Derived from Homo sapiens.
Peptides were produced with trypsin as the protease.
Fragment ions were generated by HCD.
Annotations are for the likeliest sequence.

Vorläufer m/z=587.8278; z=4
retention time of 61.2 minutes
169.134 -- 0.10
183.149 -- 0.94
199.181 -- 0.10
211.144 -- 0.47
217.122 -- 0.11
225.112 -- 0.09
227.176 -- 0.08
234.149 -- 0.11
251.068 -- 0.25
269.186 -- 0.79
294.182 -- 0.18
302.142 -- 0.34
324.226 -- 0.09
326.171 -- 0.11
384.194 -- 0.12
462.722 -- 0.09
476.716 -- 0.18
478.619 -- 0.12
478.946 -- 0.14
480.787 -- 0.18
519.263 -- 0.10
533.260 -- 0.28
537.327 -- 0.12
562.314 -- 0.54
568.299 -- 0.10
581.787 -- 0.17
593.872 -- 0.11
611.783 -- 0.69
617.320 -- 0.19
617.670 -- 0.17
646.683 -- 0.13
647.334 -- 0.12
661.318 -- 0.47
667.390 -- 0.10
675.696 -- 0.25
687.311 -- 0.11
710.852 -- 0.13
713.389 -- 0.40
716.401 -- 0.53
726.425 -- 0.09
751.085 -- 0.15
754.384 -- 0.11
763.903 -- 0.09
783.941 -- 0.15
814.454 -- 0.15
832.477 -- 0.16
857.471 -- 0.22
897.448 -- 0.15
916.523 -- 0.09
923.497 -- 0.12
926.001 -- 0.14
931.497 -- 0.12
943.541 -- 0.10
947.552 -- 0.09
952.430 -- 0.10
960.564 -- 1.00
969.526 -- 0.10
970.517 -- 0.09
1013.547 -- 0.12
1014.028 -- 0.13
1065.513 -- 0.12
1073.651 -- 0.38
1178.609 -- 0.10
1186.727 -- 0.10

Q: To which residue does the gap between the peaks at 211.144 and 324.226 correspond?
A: Here the gap is 113.082, a match for leucine or isoleucine (L/I) with its residue mass of 113.084.

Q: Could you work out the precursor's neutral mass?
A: 2347.282 Da. Working: subtract the proton mass 1.00728 from the m/z, then multiply by 4.

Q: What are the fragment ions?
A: 294.182: y2 +FK, 960.564: y8, 480.787: y8++, 1073.651: y9 +L, 537.327: y9++, 1186.727: y10 +L, 593.872: y10++, 726.425: y12++ +QH, 783.941: y13++ +D, 857.471: y14++ +F, 926.001: y15++ +H, 617.670: y15+++, 969.526: y16++ +S, 646.683: y16+++, 675.696: y17+++ +S, 713.389: y18+++ +L, 751.085: y19+++ +L, 211.144: b2 +PL, 324.226: b3 +L, 897.448: b8, 581.787: b10++ +QH, 943.541: y8-NH3, 183.149: a2, 199.181: internal-LL-CO, 227.176: internal-LL, 667.390: internal-PQRVSV

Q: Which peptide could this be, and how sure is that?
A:
1. PLLSSHFDQHLLPQRVSVFK (prob. 99%)

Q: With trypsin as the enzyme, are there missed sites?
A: Yes, 1: after R15.

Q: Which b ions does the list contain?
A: b2, b3, b8 and b10.

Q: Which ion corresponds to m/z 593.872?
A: m/z 593.872 is y10++: the last 10 residues (LLPQRVSVFK), charge 2+.

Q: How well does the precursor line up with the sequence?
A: The theoretical m/z is 587.8273, which gives an error of +0.9 ppm.